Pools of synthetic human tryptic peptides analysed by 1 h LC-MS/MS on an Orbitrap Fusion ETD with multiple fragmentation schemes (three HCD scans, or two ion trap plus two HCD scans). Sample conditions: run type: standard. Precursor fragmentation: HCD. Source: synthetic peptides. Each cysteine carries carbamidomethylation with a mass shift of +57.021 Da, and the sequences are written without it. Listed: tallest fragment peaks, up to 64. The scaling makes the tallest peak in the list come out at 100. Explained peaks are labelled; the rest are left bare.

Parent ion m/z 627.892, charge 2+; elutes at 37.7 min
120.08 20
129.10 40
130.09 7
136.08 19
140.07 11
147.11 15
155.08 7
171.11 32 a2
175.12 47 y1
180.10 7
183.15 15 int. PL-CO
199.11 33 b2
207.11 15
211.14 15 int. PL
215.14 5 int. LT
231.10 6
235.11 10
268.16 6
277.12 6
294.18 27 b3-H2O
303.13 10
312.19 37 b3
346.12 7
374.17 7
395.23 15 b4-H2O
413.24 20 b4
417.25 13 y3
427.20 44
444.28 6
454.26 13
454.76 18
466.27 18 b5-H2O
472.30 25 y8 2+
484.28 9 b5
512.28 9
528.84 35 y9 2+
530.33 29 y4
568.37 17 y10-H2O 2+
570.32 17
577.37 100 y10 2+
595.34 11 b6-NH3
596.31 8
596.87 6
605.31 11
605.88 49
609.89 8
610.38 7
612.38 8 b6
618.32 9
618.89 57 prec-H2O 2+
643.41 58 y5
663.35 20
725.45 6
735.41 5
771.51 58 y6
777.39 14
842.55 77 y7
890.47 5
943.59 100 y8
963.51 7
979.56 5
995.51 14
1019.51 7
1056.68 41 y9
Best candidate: TPLTAKILLER
Confidence: firm, 99%
PTMs: none
Molecular formula: C57H103N15O16
Calculated monoisotopic mass: 1253.7707 Da
Neutral mass: 1253.769 Da
Stretches of unproven order: L9-E10